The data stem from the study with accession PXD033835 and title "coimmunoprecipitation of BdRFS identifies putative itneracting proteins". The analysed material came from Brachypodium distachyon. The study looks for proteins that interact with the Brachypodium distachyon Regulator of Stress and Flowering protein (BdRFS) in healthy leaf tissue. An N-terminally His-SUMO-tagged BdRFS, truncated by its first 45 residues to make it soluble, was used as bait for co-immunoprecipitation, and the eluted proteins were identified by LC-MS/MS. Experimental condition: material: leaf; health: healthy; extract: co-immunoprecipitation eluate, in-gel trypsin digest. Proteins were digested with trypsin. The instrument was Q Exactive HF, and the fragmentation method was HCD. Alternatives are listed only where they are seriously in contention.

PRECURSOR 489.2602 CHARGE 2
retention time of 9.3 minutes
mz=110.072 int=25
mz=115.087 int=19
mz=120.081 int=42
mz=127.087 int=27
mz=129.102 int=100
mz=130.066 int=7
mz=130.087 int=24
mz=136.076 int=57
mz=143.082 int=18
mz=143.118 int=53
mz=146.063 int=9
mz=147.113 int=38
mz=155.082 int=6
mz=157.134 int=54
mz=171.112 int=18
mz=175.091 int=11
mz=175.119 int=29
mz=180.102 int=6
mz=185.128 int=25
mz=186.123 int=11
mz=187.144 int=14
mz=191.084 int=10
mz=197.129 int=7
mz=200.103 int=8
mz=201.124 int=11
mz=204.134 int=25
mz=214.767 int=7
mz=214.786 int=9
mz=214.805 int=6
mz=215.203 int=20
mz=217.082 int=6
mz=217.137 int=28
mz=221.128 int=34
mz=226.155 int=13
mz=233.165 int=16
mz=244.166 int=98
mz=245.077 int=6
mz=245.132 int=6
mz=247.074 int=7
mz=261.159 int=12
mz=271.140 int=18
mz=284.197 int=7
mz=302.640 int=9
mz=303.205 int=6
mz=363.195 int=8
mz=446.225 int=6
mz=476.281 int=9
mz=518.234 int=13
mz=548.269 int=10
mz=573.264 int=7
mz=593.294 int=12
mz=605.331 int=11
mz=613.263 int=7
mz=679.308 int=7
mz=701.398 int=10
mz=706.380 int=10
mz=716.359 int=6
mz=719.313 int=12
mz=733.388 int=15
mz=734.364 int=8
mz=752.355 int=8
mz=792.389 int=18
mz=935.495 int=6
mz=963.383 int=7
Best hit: MLQEISTR (90%)
Modified residues: none
Chemical formula: C40H72N12O14S
Theoretical neutral mass: 976.5012 Da
Explained intensity: 10%
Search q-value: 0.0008
Species: Brachypodium distachyon
Observed mass: 976.506 Da
Ions assigned: {"175.119": "y(1)", "217.137": "a(2)", "733.388": "y(6)", "605.331": "y(5)", "476.281": "y(4)", "363.195": "y(3)", "245.132": "b(2)", "716.359": "y(6)-NH3"}
Likely interfering peptide: AAQIFSDPK [z=2] - b(2) 143.082, y(1) 147.113, y(2) 244.166, b(3) 271.140, y(4) 446.225, y(5) 593.294, y(6) 706.380